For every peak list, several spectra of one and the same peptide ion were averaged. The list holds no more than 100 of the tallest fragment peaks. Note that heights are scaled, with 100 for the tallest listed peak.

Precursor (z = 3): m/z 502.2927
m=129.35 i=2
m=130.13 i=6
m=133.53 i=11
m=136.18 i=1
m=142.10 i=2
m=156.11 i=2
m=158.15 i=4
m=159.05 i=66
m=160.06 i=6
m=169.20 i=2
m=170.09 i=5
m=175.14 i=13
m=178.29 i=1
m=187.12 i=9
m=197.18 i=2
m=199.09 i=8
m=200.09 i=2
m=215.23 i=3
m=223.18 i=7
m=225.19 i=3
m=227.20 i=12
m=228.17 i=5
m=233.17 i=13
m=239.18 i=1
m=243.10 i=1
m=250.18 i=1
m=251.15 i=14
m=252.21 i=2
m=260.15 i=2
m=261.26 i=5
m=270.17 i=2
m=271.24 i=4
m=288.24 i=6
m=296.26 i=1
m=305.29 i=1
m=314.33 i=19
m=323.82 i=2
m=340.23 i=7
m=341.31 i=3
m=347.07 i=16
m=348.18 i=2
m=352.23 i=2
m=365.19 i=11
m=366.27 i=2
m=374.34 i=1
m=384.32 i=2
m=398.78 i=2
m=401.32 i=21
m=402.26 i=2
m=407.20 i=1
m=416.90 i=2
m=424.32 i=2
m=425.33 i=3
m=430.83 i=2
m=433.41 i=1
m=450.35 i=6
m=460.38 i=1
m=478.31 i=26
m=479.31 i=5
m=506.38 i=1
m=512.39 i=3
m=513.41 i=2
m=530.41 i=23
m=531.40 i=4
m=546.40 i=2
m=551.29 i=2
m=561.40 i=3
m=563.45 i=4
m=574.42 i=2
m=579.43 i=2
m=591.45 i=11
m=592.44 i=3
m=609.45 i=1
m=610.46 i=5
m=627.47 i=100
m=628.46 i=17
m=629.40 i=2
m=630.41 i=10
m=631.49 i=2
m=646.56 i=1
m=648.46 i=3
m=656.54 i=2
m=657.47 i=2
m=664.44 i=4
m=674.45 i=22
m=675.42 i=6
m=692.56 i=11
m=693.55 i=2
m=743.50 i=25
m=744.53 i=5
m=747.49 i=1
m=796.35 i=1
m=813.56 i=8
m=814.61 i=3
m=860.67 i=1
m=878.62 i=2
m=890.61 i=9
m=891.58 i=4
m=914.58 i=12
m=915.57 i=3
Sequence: HLNLLTWPEILR, confident
Formula: C71H113N19O17
Explained intensity: 67%
Stretches of unproven order: H1-L2
Explained peaks: 627.47 y5; 159.05 Imm-W; 478.31 b4; 530.41 y4; 674.45 b6-H2O; 401.32 y3; 314.33 y5(2+); 628.46 y5 isotope; 347.07 b6(2+); 251.15 b2; 233.17 b2-H2O; 175.14 y1; 914.58 y7; 591.45 b5; 692.56 b6; 365.19 b3; 813.56 y6; 223.18 a2; 288.24 y2; 675.42 b6-H2O isotope; 610.46 y5-NH3; 531.40 y4 isotope; 271.24 y2-NH3; 158.15 y1-NH3; 592.44 b5 isotope; 814.61 y6 isotope; 512.39 y4-H2O; 915.57 y7 isotope; 878.62 b7; 384.32 y3-NH3; 402.26 y3 isotope; 693.55 b6 isotope; 366.27 b3 isotope

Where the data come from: Sample origin: Zea mays. Fragmentation mode: HCD. Expect fragment mass errors of up to 0.5 m/z.